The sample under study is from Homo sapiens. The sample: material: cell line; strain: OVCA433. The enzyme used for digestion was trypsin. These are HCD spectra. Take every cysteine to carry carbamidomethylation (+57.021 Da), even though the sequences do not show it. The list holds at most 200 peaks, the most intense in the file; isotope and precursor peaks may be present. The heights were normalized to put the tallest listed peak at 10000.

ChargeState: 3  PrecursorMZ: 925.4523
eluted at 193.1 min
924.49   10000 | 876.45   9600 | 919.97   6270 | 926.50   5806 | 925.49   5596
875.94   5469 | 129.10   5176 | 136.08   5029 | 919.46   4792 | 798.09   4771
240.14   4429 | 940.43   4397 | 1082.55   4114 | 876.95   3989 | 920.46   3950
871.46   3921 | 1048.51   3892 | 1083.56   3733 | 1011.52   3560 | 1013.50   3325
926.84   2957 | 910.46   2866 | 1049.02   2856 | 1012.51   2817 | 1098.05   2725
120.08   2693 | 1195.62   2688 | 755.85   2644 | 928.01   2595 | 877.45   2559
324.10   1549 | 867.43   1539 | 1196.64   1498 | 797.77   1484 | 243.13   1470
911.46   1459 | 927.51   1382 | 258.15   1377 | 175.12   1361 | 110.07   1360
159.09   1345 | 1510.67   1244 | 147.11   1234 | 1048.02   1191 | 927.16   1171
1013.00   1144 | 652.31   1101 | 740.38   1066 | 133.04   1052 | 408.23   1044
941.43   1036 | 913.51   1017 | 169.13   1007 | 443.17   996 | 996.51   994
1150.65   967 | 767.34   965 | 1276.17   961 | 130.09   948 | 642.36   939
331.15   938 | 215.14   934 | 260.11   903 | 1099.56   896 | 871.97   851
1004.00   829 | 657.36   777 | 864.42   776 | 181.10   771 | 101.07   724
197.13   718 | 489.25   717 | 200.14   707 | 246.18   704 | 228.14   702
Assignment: GSIYCVAWSPCGQLLATGSNDKYVK (high)
Formula: C122H188N32O38S2
Calculated mass: 2773.3204 Da
Error: +5.3 ppm
Matched intensity: 44%
Protein match: WD repeat-containing protein 47 (WDR47, O94967)
Protein positions: 662-686
Precursor neutral mass: 2773.335 Da
Matched peaks: Q immonium at 101.07; y1-H2O at 129.10; y1-NH3 at 130.09; C(cam) immonium at 133.04; Y immonium at 136.08; y1 at 147.11; W immonium at 159.09; b3-H2O at 240.14; y2 at 246.18; b3 at 258.15; internal-CVA at 331.15; internal-PCGQ at 443.17; y16-NH3 2+ at 867.43; y16 2+ at 875.94; y16 2+ M+1 at 876.45; y8 at 910.46; y8 M+1 at 911.46; y17 2+ at 919.46; y17 2+ M+1 at 919.97; y18-NH3 2+ at 1004.00; y9 at 1011.52; y18 2+ at 1012.51; y18 2+ M+1 at 1013.00; y19 2+ at 1048.02; y10 at 1082.55; y10 M+1 at 1083.56; y11 at 1195.62; y11 M+1 at 1196.64